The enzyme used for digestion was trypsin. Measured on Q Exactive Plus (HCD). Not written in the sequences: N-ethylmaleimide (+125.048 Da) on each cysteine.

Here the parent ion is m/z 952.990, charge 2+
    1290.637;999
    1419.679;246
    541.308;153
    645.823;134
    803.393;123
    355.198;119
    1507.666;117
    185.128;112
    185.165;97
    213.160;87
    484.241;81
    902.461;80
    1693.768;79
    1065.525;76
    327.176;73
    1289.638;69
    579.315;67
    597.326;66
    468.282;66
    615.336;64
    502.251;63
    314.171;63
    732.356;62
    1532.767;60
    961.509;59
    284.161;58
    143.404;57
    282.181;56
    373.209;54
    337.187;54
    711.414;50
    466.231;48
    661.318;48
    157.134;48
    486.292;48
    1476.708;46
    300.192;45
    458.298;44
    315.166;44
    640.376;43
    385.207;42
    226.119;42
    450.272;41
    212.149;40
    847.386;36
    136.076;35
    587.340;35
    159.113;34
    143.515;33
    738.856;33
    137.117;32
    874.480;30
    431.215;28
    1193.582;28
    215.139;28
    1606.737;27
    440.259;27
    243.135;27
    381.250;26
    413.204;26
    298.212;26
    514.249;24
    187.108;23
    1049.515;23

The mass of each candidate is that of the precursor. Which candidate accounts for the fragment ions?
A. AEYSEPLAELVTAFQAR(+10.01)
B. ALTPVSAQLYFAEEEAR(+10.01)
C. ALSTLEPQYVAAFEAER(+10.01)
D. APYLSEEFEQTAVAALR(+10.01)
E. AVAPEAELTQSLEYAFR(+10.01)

C, peptide ALSTLEPQYVAAFEAER(+10.01).

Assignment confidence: 0.99
Ion assignments:
- 1290.637: y11
- 1419.679: y12
- 645.823: y11++
- 803.393: y7
- 355.198: b4-H2O
- 185.128: b2
- 902.461: y8
- 1065.525: y9
- 597.326: b6-H2O
- 468.282: b5-H2O
- 615.336: b6
- 314.171: y2
- 732.356: y6
- 1532.767: y13
- 373.209: b4
- 661.318: y5
- 157.134: a2
- 486.292: b5
- 458.298: a5
- 385.207: y3
- 226.119: int. PQ
- 136.076: immonium Y
- 587.340: a6
- 431.215: int. STLE
- 1193.582: y10
- 215.139: int. TL
- 243.135: int. LE
- 514.249: y4